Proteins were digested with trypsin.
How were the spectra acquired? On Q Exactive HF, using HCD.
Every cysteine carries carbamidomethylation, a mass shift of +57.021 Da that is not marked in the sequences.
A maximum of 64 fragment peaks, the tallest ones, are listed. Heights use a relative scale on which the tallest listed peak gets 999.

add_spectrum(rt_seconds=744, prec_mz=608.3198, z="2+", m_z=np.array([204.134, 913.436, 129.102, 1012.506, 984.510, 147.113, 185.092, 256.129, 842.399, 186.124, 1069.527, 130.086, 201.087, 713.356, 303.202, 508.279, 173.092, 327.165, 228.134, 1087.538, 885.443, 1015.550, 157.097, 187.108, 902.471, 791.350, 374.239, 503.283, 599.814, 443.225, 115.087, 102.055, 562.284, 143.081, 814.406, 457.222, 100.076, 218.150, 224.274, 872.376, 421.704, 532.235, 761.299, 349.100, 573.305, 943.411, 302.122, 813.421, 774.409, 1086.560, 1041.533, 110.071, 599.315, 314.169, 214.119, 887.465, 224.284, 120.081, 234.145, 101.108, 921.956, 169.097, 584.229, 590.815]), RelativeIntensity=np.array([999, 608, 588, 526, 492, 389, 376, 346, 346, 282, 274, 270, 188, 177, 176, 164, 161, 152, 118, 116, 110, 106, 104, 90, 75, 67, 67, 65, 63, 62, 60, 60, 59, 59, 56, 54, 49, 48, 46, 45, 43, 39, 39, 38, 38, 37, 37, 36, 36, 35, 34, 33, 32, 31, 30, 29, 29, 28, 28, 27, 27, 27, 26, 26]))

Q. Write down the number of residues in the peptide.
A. It contains 11 residues.

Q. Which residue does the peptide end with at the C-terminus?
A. Lysine, K.

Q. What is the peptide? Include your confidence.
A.
* AELQRDEAVGK (prob. 99%)

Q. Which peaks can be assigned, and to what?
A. Imm-K 101.108; Imm-E 102.055; y1-H2O 129.102; y1-NH3 130.086; y1 147.113; int. VG 157.097; a2 173.092; y2-H2O 186.124; y2-NH3 187.108; b2 201.087; y2 204.134; int. AVG 228.134; y3 303.202; b3 314.169; y4 374.239; b7 2+ 421.704; y8-NH3 2+ 443.225; b8 2+ 457.222; y5 503.283; y9 2+ 508.279; prec-H2O 2+ 599.315; b6 713.356; y7 774.409; a7 814.406; b7 842.399; y8-NH3 885.443; y8 902.471; b8 913.436; a9 984.510; b9 1012.506; y9 1015.550; a10 1041.533; b10 1069.527

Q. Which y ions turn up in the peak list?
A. y1, y2, y3, y4, y5, y7, y8 and y9.

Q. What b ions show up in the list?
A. b2, b3, b6, b7, b8, b9 and b10.